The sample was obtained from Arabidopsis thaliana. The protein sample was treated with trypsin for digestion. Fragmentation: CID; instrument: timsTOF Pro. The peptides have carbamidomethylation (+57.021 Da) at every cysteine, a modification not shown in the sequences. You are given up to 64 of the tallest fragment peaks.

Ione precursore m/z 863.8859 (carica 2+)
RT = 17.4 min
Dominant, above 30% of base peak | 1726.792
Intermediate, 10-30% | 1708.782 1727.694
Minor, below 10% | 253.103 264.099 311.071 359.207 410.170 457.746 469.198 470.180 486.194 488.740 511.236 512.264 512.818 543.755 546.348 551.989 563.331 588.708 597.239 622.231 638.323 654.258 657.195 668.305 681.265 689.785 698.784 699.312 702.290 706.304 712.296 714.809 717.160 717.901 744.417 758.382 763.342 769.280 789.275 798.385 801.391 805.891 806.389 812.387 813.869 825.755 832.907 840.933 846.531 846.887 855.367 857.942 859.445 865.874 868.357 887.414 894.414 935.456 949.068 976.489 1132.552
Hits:
#1 DHSEQGDVTGDNIRPS (moderate, 80%)
Measured neutral mass: 1725.757 Da
Matched peaks: 859.445 y8+, 806.389 y15++, 855.367 precursor-NH3++, 758.382 y7+, 597.239 b5+, 769.280 b7+, 359.207 y3+, 868.357 b8+, 654.258 b6+